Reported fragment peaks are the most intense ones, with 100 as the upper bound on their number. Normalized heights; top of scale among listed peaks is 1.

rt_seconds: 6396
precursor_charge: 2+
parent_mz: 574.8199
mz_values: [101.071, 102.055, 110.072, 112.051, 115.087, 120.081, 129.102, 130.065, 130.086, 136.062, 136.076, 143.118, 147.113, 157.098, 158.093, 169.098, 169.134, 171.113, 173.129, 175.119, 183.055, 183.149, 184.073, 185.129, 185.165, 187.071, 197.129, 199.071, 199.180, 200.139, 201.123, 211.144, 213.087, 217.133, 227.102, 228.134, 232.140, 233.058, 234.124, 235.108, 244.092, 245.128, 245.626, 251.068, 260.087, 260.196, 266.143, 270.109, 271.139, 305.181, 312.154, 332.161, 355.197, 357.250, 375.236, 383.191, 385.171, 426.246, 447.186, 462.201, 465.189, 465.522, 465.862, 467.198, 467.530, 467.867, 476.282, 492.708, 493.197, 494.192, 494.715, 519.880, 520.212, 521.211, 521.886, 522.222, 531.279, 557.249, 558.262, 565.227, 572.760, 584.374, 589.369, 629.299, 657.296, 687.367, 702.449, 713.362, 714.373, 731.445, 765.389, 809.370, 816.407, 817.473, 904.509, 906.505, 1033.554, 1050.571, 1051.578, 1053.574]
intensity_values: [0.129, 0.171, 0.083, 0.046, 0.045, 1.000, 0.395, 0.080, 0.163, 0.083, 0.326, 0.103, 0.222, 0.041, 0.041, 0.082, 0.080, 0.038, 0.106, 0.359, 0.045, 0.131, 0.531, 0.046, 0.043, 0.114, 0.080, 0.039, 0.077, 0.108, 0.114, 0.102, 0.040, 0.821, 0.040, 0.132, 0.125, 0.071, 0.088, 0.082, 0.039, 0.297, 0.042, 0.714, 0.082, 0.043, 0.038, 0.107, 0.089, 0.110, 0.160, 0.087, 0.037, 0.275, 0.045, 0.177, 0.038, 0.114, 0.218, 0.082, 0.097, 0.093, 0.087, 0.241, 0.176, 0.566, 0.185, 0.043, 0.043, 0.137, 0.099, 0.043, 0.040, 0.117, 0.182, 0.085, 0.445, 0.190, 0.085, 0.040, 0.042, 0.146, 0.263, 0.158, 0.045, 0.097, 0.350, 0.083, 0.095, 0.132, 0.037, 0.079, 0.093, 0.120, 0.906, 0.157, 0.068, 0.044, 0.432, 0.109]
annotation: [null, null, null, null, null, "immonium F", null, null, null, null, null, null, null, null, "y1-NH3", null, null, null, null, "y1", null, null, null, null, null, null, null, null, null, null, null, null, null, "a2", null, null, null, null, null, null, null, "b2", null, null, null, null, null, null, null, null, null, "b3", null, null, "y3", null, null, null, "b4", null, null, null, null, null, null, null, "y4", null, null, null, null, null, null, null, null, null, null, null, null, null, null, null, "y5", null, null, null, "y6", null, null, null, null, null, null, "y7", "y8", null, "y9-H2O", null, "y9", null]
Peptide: PFSDILTSIR [0.99]
Formula: C52H85N13O16
Precursor mass error: +1.3 ppm
Matched intensity: 33%
Order not fixed by the main ion series: S8-I9

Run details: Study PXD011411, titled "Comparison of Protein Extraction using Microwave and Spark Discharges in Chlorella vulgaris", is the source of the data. Organism: Chlorella vulgaris. Recorded for this sample: material: whole cells; treatment: spark discharge; extract: pellet; time: directly processed. Enzyme used for proteolysis: trypsin. Tandem mass spectra were obtained on Q Exactive by means of HCD fragmentation.